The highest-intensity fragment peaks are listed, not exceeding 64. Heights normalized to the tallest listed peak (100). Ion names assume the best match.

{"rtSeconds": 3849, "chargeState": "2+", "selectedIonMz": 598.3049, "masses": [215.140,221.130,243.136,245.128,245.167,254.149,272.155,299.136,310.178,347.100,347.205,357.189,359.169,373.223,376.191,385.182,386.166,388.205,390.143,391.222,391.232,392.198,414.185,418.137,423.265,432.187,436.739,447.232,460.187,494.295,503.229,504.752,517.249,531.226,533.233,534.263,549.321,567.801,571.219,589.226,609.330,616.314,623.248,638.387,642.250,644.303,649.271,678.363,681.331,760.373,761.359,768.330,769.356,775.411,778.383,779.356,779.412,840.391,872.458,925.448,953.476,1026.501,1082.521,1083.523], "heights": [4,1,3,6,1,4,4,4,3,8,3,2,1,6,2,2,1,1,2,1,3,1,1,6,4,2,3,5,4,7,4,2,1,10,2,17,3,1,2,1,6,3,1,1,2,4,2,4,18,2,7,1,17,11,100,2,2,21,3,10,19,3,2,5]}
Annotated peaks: y2 (310.18); y3 (423.27); y4 (494.30); y5 (609.33); y6 (769.36); y6++ (385.18); y7 (840.39); y8 (953.48); y9 (1082.52); b2 (243.14); a2 (215.14); internal AC(+57.02)D (347.10); internal AC(+57.02)DA (418.14); internal LAC(+57.02)D (460.19)
Putative peptide: LELAC(+57.02)DALYK (confidence 0.99)
Modified residues: carbamidomethylation on C5; Molecular formula: C53H86N12O17S; Calculated mass: 1194.5955 Da; Precursor mass error: -0.2 ppm; Backbone bonds with an ion: 8 of 9; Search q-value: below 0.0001; Organism: Schizosaccharomyces pombe; Residues whose order the peaks leave open: Y9-K10
Further peaks fit a co-eluting peptide: IGTFPFSANSR (2+, m/z 598.80): y4 (447.23); y5 (534.26); y6 (681.33); y7 (778.38); y8 (925.45); y9 (1026.50); y10 (1083.52)

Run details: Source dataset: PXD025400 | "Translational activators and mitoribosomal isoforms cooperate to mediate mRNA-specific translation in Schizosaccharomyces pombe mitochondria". The sample was obtained from Schizosaccharomyces pombe 927. The sample: material: mitochondria; extract: anti-cMyc immunoprecipitate. The digest was prepared with trypsin. Measured on timsTOF Pro.